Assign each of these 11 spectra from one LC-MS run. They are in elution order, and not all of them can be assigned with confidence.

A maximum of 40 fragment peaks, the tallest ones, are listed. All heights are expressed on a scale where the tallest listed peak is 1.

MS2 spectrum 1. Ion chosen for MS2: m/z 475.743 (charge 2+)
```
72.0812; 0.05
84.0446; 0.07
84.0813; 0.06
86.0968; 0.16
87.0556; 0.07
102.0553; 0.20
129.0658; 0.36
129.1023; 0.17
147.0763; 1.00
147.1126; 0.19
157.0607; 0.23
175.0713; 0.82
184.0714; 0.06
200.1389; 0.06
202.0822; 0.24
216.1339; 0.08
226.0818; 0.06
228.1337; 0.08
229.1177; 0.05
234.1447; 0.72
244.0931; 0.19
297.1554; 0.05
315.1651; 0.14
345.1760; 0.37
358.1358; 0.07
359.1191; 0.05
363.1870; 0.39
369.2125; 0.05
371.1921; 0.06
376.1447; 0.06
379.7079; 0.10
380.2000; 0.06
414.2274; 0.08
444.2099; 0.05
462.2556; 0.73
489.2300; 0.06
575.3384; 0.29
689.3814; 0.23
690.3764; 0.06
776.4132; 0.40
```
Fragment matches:
147.1126: y1
234.1447: y2
363.1870: y3
462.2556: y4
575.3384: y5
689.3814: y6
776.4132: y7
175.0713: b2
376.1447: b4
489.2300: b5
129.1023: y1-H2O
216.1339: y2-H2O
345.1760: y3-H2O
379.7079: y7-H2O++
380.2000: y7-NH3++
157.0607: b2-H2O
244.0931: b3-H2O
358.1358: b4-H2O
359.1191: b4-NH3
147.0763: a2
184.0714: int SN-H2O
200.1389: int NI-CO
202.0822: int SN
228.1337: int NI
229.1177: int VE
297.1554: int SNI-H2O
315.1651: int SNI
72.0812: V immonium
84.0446: E-H2O immonium
84.0813: K-NH3 immonium
86.0968: L/I immonium
87.0556: N immonium
102.0553: E immonium
What it could be:
* SSSNIVESK [99%]
Theoretical neutral mass: 949.4716 Da
Residues the ladder does not order: none

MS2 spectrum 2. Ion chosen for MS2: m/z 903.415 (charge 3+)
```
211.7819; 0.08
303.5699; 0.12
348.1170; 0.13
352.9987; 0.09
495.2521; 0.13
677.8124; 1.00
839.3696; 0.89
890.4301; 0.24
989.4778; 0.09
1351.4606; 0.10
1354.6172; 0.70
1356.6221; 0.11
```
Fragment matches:
1354.6172: b11
677.8124: b11++
839.3696: b14-H2O++
What it could be:
* KEVYSFGEMPWDPELM(+15.99)QIC(+71.04)YR [55%]
* something else [45%]

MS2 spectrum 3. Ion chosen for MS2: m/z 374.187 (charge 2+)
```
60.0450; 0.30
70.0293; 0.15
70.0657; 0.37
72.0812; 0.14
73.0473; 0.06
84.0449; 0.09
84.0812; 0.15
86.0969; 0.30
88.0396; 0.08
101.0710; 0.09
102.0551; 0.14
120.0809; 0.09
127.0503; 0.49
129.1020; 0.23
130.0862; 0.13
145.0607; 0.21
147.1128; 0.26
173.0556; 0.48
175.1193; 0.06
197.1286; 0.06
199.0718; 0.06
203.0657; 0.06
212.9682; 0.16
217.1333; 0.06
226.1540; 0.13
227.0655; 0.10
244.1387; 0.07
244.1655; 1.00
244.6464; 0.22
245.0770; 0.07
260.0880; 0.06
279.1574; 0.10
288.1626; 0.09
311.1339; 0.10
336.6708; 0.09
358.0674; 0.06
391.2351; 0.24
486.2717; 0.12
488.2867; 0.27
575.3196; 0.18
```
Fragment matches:
147.1128: y1
244.1655: y2
391.2351: y3
488.2867: y4
244.6464: y4++
575.3196: y5
288.1626: y5++
173.0556: b2
260.0880: b3
129.1020: y1-H2O
130.0862: y1-NH3
226.1540: y2-H2O
279.1574: y5-H2O++
336.6708: y6-H2O++
145.0607: a2
203.0657: int DS
60.0450: S immonium
70.0657: P immonium
84.0812: K-NH3 immonium
88.0396: D immonium
120.0809: F immonium
What it could be:
* GDSPFPK [98%]
Theoretical neutral mass: 746.3599 Da
Residues the ladder does not order: G1-D2

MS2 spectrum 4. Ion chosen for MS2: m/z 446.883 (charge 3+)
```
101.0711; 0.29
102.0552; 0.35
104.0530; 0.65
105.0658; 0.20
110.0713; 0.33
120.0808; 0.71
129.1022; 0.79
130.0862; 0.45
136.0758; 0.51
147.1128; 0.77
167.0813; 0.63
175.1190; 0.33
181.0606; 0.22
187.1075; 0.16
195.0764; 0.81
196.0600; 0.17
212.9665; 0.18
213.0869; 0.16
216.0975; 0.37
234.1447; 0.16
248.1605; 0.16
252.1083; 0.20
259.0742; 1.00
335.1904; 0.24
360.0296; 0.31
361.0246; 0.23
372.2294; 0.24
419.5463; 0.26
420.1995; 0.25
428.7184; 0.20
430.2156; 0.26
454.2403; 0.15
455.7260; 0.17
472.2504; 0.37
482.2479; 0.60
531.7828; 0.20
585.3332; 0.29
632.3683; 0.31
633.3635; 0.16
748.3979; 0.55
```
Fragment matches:
147.1128: y1
234.1447: y2
335.1904: y3
472.2504: y4
585.3332: y5
748.3979: y6
482.2479: y8++
531.7828: y9++
129.1022: y1-H2O
130.0862: y1-NH3
454.2403: y4-H2O
430.2156: y7-NH3++
213.0869: b2-CH4SO
259.0742: b2-H2O
102.0552: a1
187.1075: int VS
216.0975: int SQ
101.0711: Q immonium
104.0530: M immonium
110.0713: H immonium
136.0758: Y immonium
What it could be:
* EM(+15.99)VSQYLHTSK [99%]
Theoretical neutral mass: 1337.6286 Da
Residues the ladder does not order: E1-M2, S4-Q5

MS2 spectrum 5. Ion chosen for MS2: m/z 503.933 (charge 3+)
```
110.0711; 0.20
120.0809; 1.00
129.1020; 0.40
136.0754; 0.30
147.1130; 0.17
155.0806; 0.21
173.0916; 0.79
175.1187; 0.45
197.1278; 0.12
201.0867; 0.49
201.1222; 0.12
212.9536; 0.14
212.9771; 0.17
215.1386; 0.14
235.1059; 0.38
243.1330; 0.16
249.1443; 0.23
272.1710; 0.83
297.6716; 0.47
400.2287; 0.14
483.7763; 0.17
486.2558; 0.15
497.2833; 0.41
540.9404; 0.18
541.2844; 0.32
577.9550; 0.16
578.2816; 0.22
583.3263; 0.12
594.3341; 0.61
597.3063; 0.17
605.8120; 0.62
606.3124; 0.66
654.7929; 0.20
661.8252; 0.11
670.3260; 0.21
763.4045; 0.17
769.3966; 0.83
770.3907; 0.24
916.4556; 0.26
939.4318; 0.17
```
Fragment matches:
175.1187: y1
400.2287: y4
497.2833: y5
249.1443: y5++
594.3341: y6
297.6716: y6++
583.3263: b5
769.3966: b7
916.4556: b8
120.0809: F immonium
What it could be:
* RQNLAADFPPPAGR [90%]
Theoretical neutral mass: 1508.7848 Da
Residues the ladder does not order: R1-A5, A6-D7, P11-G13

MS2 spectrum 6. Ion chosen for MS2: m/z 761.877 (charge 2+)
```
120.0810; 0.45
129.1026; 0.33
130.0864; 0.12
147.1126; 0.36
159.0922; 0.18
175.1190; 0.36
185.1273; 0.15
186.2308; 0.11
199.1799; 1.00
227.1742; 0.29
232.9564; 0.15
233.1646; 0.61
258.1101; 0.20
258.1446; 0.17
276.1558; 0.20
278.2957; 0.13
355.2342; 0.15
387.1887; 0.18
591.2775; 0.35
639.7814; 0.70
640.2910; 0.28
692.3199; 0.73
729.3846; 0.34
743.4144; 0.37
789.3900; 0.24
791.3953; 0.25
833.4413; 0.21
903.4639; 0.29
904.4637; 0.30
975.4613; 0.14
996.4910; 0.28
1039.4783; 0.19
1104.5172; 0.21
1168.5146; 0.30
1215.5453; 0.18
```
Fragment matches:
147.1126: y1
276.1558: y2
591.2775: y4
692.3199: y5
791.3953: y6
1039.4783: y8
1168.5146: y9
227.1742: b2
355.2342: b3
129.1026: y1-H2O
130.0864: y1-NH3
258.1446: y2-H2O
387.1887: y3-H2O
1104.5172: y9-CH4SO
639.7814: y10-H2O++
199.1799: a2
258.1101: int QE
159.0922: W immonium
What it could be:
* LIQEM(+15.99)TVTWEEK [99%]
Theoretical neutral mass: 1521.7385 Da
Residues the ladder does not order: M5-T6, W9-E10

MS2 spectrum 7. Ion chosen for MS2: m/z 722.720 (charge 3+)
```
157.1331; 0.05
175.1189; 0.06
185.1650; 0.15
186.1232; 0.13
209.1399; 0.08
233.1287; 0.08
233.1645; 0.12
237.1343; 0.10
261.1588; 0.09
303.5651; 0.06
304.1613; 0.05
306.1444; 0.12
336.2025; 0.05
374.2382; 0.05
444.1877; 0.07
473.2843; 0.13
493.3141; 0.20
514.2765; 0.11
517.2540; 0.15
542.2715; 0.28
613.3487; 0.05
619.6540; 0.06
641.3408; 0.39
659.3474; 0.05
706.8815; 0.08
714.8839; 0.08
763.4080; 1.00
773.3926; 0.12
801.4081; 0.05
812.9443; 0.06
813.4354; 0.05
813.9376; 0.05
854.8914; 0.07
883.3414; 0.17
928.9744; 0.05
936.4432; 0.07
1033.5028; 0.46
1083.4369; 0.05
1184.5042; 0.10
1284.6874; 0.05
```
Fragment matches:
175.1189: y1
473.2843: y4
659.3474: y6
773.3926: y7
1033.5028: y9
517.2540: y9++
714.8839: y13++
763.4080: y14++
812.9443: y15++
306.1444: b3
542.2715: b5
641.3408: b6
514.2765: a5
613.3487: a6
186.1232: int GK
209.1399: int VH-CO
237.1343: int VH
336.2025: int VHV
493.3141: int PPLGK
What it could be:
* SAFVHVPPLGKPYNADQLGR [99%]
Theoretical neutral mass: 2165.1382 Da
Residues the ladder does not order: S1-F3, V4-H5, P8-K11, P12-Y13, A15-D16, Q17-G19

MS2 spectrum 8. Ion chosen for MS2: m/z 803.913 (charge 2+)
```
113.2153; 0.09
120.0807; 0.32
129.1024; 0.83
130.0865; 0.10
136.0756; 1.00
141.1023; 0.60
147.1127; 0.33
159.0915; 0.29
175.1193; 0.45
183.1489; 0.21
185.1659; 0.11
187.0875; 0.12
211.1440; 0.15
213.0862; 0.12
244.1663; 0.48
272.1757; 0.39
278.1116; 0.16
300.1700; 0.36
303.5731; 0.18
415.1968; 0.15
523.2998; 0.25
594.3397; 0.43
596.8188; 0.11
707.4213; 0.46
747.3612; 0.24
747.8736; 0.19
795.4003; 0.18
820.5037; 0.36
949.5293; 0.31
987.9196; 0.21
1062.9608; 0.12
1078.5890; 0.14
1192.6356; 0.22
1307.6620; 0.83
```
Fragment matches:
175.1193: y1
523.2998: y4
594.3397: y5
707.4213: y6
820.5037: y7
1078.5890: y9
1192.6356: y10
596.8188: y10++
1307.6620: y11
747.3612: y12++
300.1700: b2
415.1968: b3
272.1757: a2
795.4003: parent-NH3++
136.0756: Y immonium
159.0915: W immonium
What it could be:
* IWDNEEILAGYKR [99%]
Theoretical neutral mass: 1605.8151 Da
Residues the ladder does not order: G10-K12

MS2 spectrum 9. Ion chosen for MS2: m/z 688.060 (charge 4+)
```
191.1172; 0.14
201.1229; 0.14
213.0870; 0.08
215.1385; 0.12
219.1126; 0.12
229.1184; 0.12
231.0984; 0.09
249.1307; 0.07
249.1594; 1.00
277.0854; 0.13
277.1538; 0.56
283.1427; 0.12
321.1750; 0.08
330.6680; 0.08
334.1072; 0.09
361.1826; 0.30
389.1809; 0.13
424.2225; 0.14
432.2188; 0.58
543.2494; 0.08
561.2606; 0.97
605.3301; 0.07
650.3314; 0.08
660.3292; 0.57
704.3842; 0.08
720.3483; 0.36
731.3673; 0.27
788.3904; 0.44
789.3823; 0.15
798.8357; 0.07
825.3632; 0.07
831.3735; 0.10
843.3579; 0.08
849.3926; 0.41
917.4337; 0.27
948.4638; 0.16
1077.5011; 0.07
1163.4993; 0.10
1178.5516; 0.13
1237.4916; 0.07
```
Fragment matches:
361.1826: y3
432.2188: y4
561.2606: y5
660.3292: y6
330.6680: y6++
731.3673: y7
788.3904: y8
917.4337: y9
1163.4993: y22++
277.1538: b2
424.2225: b3
543.2494: y5-H2O
249.1594: a2
191.1172: int FA-CO
201.1229: int VE-CO
213.0870: int TE-H2O
219.1126: int FA
229.1184: int VE
231.0984: int TE
277.0854: int M(+15.99)E
334.1072: int M(+15.99)EG
What it could be:
* IYFAGTETATHWSGYM(+15.99)EGAVEAGER [90%]
Theoretical neutral mass: 2748.2126 Da
Residues the ladder does not order: I1-Y2, A4-M16, G23-R25

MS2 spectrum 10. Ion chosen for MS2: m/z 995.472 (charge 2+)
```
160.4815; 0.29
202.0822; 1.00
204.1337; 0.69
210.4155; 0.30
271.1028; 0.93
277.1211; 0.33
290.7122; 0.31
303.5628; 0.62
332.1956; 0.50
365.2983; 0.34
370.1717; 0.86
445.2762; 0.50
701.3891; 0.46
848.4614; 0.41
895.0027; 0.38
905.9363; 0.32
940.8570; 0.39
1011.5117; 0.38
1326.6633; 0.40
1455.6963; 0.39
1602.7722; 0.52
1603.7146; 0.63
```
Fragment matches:
204.1337: y2
332.1956: y3
445.2762: y4
701.3891: y6
848.4614: y7
1011.5117: y8
1326.6633: y11
1455.6963: y12
1602.7722: y13
202.0822: b2
271.1028: b3-H2O
370.1717: b4-H2O
What it could be:
* NSSVFENSNYFQQLQGK [99%]
Theoretical neutral mass: 1988.9228 Da
Residues the ladder does not order: N1-S2, S3-V4, N7-N9, G16-K17

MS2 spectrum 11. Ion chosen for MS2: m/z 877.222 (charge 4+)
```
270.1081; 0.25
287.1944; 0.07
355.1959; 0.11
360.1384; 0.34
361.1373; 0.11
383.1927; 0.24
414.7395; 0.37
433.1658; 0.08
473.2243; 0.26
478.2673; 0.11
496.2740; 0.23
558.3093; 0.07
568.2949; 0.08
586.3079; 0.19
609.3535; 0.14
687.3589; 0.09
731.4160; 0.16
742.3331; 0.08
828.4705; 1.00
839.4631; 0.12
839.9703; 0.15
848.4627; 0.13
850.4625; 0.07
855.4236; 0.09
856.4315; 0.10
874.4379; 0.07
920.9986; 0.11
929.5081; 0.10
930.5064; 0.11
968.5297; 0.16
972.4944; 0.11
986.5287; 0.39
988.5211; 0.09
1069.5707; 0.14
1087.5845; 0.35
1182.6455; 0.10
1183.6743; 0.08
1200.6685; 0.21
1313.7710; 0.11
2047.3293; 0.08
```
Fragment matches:
731.4160: y7
828.4705: y8
414.7395: y8++
929.5081: y9
986.5287: y10
1087.5845: y11
1200.6685: y12
1313.7710: y13
848.4627: y17++
360.1384: b3
473.2243: b4
586.3079: b5
687.3589: b6
972.4944: b8
968.5297: y10-H2O
1069.5707: y11-H2O
1182.6455: y12-H2O
839.4631: y17-H2O++
839.9703: y17-NH3++
920.9986: y18-H2O++
568.2949: b5-H2O
855.4236: b7-H2O
558.3093: a5
270.1081: int PGD
383.1927: int PGDI
496.2740: int PGDII
609.3535: int PGDIIL
856.4315: b7-H2O 13C
930.5064: y9 13C
What it could be:
* TEELITWVSQFVTLYPGDIILTGTPPGVGVFR [90%]
Theoretical neutral mass: 3504.8545 Da
Residues the ladder does not order: T1-E3, W7-V8, S9-Y15, P16-I19, P26-R32

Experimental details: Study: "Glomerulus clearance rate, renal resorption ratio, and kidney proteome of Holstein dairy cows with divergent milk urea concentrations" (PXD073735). Organism: Bos taurus. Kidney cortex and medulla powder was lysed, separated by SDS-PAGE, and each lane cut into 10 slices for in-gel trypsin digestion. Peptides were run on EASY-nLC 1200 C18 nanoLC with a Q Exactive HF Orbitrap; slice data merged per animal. Experimental condition: strain: German Holstein; material: kidney cortex and medulla; medium: total mixed ration, 15% crude protein. Digestion protease: trypsin. Acquisition was done on Q Exactive HF.